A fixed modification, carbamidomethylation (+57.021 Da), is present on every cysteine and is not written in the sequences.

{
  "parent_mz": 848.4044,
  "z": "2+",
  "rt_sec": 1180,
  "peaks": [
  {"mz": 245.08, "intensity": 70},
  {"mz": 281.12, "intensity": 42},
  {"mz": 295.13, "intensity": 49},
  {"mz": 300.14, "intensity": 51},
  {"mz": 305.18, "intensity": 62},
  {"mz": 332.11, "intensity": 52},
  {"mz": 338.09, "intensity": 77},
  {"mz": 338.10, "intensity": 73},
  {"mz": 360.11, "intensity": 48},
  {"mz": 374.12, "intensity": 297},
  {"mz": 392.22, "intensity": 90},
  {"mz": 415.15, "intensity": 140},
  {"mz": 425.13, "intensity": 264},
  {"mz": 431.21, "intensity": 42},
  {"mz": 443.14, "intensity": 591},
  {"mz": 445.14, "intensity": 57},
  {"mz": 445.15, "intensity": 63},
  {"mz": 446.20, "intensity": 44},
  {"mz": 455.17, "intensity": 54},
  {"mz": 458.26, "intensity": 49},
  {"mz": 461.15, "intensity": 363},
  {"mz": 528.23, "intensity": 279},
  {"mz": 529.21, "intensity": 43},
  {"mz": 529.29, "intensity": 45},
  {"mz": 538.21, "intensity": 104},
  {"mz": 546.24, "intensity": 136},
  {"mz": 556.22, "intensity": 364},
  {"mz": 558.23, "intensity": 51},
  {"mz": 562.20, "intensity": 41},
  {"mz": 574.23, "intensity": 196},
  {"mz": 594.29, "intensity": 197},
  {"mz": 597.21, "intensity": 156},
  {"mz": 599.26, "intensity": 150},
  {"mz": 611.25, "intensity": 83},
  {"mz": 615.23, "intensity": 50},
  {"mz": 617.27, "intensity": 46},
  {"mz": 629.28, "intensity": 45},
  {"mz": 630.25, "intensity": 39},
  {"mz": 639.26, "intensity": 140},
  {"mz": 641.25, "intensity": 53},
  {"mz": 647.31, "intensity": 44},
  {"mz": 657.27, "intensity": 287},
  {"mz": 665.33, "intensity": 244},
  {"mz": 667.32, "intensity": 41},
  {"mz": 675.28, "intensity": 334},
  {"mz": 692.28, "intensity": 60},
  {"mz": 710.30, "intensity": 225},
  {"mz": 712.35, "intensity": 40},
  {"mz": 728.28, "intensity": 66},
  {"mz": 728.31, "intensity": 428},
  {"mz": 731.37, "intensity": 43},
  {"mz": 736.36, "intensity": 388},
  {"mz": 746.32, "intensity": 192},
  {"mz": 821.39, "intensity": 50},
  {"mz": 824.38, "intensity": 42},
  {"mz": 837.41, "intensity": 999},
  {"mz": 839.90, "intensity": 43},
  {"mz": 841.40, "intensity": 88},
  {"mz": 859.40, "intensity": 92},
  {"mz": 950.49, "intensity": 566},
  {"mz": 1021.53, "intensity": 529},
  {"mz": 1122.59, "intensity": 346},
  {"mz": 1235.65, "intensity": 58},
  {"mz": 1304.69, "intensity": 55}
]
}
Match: EDESITAITAAMASGTK (confidence 99%)
Mods: none | Theoretical neutral mass: 1694.8033 Da | Error: -5.3 ppm | Intensity explained: 70% | Protein: 1-deoxy-D-xylulose-5-phosphate synthase (dxs, B2UMV1) | Protein's organism: Akkermansia muciniphila | Neutral mass: 1694.794 Da | Order taken from the database: E1-D2, M12-A13, G15-K17
Interpreted peaks: 245.08 -> b_2, 305.18 -> y_3, 374.12 -> b_3, 392.22 -> y_4, 431.21 -> int. ESIT, 443.14 -> b_4-H2O, 461.15 -> b_4, 546.24 -> a_5, 556.22 -> b_5-H2O, 574.23 -> b_5, 594.29 -> y_6, 647.31 -> y_7-H2O, 657.27 -> b_6-H2O, 665.33 -> y_7, 675.28 -> b_6, 728.31 -> b_7-H2O, 736.36 -> y_8, 746.32 -> b_7, 837.41 -> y_9, 839.90 -> precursor-NH3^2, 841.40 -> b_8-H2O, 859.40 -> b_8, 950.49 -> y_10, 1021.53 -> y_11, 1122.59 -> y_12, 1304.69 -> y_14-H2O

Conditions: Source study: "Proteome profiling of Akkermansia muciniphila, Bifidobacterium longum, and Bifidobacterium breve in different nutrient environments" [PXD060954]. Biological source: Akkermansia muciniphila ATCC BAA-835. Sample conditions: strain: ATCC BAA-835; treatment: monoculture; medium: BHI base medium; material: cell pellet; time: 24 h. The digesting enzyme was trypsin. Instrument of acquisition: timsTOF Pro.